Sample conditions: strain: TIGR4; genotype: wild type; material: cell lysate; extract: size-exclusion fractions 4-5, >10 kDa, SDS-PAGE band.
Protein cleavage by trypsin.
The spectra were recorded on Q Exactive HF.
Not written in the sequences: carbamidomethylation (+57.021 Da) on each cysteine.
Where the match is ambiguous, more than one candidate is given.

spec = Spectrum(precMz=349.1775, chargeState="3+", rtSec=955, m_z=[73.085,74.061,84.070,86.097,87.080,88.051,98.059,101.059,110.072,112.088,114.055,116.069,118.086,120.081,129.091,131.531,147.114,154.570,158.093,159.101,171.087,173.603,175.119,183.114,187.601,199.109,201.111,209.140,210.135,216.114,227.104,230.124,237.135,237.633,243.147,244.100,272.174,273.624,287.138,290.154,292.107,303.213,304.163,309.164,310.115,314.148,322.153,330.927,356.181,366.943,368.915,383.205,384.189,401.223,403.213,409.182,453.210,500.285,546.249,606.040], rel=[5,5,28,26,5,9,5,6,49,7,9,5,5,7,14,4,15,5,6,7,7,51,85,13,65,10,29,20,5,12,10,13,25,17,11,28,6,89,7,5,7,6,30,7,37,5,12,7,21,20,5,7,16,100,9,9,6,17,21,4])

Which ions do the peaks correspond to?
{"110.07": "imm H", "112.09": "imm R-NH3", "158.09": "y1-NH3", "175.12": "y1", "187.60": "b3++", "199.11": "internal PE-CO", "201.11": "y3++", "209.14": "a2", "216.11": "b4++", "227.10": "internal PE", "237.14": "b2", "273.62": "b5++", "287.14": "y2-NH3", "304.16": "y2", "310.12": "internal HGD", "314.15": "b6-H2O++", "356.18": "b3-H2O", "383.21": "y3-H2O", "384.19": "y3-NH3", "409.18": "internal VHGD", "500.29": "y4", "546.25": "b5"}

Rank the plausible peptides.
HVHGDVPER
Confidence: near certain